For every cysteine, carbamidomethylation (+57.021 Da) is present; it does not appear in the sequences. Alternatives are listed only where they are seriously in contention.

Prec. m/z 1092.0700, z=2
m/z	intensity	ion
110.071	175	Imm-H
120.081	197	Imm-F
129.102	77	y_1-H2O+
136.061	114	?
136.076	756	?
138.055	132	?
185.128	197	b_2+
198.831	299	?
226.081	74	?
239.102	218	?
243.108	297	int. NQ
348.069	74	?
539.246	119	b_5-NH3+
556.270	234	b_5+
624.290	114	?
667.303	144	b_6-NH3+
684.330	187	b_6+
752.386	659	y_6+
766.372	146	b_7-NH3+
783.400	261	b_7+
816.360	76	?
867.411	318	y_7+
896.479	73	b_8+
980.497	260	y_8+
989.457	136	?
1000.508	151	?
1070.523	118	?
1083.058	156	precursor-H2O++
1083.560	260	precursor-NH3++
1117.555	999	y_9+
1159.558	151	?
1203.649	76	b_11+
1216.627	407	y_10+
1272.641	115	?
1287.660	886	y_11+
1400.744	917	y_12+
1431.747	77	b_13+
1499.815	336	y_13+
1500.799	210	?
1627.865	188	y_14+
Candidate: ALNQEQVIAVHIDNGFMRK (very strong)
Molecular formula: C95H155N29O28S
Theoretical neutral mass: 2182.1317 Da
Precursor mass error: -2.9 ppm
Matched intensity: 74%
Backbone bonds with an ion: 10 of 18
Protein match: GMP synthase [glutamine-hydrolyzing] (GMPS, P49915)
Location: 259-277
Measured neutral mass: 2182.125 Da

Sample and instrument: Sample: Homo sapiens. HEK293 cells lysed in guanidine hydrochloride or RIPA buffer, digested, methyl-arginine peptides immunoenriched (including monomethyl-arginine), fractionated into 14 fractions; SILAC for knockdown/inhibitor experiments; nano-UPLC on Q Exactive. Recorded for this sample: strain: HEK293; material: cells; extract: total proteome; method: SILAC labelling; fraction: 07. Digestion enzyme: trypsin. Fragmented using HCD.